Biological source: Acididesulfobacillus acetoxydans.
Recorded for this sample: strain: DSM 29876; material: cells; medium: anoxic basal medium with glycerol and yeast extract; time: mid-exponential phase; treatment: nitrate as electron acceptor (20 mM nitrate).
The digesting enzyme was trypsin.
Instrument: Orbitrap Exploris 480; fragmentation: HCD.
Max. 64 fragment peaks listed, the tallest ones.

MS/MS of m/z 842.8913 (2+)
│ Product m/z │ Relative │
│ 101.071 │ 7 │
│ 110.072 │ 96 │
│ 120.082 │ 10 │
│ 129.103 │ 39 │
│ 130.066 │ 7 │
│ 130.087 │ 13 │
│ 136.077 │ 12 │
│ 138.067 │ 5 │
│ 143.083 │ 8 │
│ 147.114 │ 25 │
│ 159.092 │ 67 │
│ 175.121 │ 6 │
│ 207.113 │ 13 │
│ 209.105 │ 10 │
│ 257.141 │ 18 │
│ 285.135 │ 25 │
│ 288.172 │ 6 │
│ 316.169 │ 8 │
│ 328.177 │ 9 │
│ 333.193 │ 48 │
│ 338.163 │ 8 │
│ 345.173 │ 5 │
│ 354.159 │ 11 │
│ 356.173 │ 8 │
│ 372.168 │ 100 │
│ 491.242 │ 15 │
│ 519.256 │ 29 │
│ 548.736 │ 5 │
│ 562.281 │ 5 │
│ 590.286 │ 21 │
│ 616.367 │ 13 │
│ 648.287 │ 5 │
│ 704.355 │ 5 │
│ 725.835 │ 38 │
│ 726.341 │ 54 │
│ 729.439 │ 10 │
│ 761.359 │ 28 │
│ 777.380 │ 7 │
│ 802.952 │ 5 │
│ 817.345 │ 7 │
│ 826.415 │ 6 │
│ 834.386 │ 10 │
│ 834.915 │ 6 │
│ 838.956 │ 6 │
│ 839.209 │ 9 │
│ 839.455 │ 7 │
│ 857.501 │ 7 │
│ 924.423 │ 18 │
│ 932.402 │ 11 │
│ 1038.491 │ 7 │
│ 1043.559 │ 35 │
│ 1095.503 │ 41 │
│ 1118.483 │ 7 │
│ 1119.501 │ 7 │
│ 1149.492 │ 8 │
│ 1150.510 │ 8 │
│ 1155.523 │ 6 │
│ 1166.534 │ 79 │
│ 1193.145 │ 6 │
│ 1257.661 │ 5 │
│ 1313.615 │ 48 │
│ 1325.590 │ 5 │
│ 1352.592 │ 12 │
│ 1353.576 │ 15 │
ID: YAHFAGNYGNAWWK
Match confidence: confident
Modified residues: none; Error: +5.8 ppm; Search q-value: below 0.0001; Protein match: Hydroxylamine reductase (hcp, A0A8S0W699); Protein positions: 280-293; Taxon: Acididesulfobacillus acetoxydans
Ion assignments: 147.114 y1 | 333.193 y2 | 704.355 y5 | 761.359 y6 | 924.423 y7 | 1038.491 y8 | 1095.503 y9 | 1166.534 y10 | 1313.615 y11 | 725.835 y12^2 | 372.168 b3 | 1352.592 b12 | 129.103 y1-H2O | 130.087 y1-NH3 | 316.169 y2-NH3 | 354.159 b3-H2O | 1149.492 b11-NH3 | 207.113 a2 | 834.386 prec-NH3^2 | 209.105 int(AH) | 257.141 int(HF-CO) | 285.135 int(HF) | 356.173 int(AHF) | 110.072 imm(H) | 120.082 imm(F) | 136.077 imm(Y) | 159.092 imm(W) | 726.341 y12^2+i